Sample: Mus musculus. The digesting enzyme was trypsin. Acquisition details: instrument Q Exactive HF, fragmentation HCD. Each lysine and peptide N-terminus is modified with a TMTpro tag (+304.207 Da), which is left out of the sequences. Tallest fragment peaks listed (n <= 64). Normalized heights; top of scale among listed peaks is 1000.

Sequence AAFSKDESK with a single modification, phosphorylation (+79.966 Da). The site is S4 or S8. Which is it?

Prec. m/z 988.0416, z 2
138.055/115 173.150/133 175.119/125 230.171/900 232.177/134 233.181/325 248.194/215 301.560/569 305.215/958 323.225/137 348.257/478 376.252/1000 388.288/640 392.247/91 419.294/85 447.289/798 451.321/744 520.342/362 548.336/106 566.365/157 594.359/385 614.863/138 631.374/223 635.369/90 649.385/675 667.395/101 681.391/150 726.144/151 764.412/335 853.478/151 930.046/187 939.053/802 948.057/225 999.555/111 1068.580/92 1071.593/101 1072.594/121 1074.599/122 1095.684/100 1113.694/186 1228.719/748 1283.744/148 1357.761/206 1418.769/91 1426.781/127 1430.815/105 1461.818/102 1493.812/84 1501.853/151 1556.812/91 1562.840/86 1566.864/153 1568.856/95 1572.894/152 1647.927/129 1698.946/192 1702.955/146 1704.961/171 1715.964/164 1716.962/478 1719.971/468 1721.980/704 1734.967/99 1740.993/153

b5 at 1113.694, b6 at 1228.719 and b7 at 1357.761 can be matched with the modification on S8, but not with it on S4. Site: S8. Peptide: AAFSKDES[Phospho]K.

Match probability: 99%
Peak identities: [(305.215, "cleaved tag"), (348.257, "a1"), (376.252, "b1"), (419.294, "a2"), (447.289, "b2"), (451.321, "y1"), (520.342, "y2-H3PO4"), (548.336, "internal KD"), (566.365, "a3"), (594.359, "b3"), (614.863, "b6^2"), (635.369, "internal SKD"), (649.385, "y3-H3PO4"), (681.391, "b4"), (764.412, "y4-H3PO4"), (939.053, "precursor-H3PO4^2"), (1095.684, "b5-H2O"), (1113.694, "b5"), (1228.719, "b6"), (1283.744, "y6-H3PO4"), (1357.761, "b7"), (1426.781, "b8-H3PO4"), (1430.815, "y7-H3PO4"), (1501.853, "y8-H3PO4")]